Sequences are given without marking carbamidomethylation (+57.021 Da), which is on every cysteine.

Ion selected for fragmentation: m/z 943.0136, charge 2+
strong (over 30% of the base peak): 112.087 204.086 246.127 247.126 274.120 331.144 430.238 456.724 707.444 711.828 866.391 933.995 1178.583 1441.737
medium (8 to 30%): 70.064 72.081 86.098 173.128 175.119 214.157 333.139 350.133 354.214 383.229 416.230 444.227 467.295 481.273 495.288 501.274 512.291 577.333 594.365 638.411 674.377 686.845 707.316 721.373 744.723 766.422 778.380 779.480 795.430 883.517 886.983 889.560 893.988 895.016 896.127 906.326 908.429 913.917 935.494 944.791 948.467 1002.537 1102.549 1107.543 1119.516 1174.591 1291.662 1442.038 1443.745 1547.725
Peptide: LPNGLVIASLENYAPASR [very likely]
Modifications: none
Theoretical neutral mass: 1884.0105 Da
Error: +1.1 ppm
Intensity explained: 32%
Backbone bonds with an ion: 8 of 17
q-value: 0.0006
Measured neutral mass: 1884.013 Da
Explained peaks:
* 70.064 = immonium P
* 72.081 = immonium V
* 86.098 = immonium L/I
* 112.087 = immonium R-NH3
* 175.119 = y(1)
* 430.238 = y(4)
* 467.295 = a(5)
* 481.273 = int(PNGLV)
* 495.288 = b(5)
* 501.274 = y(5)
* 577.333 = b(6)-NH3
* 594.365 = b(6)
* 707.444 = b(7)
* 778.380 = y(7)
* 933.995 = parent-H2O++
* 1107.543 = y(10)
* 1178.583 = y(11)
* 1291.662 = y(12)

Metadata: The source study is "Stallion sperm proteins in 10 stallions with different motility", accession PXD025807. The origin of the sample is Equus caballus. Recorded for this sample: material: spermatozoa; method: reversed-phase UHPLC, positive ESI, Q-TOF, auto MS/MS, label-free. The peptides result from digestion with trypsin. The spectra were recorded with CID fragmentation.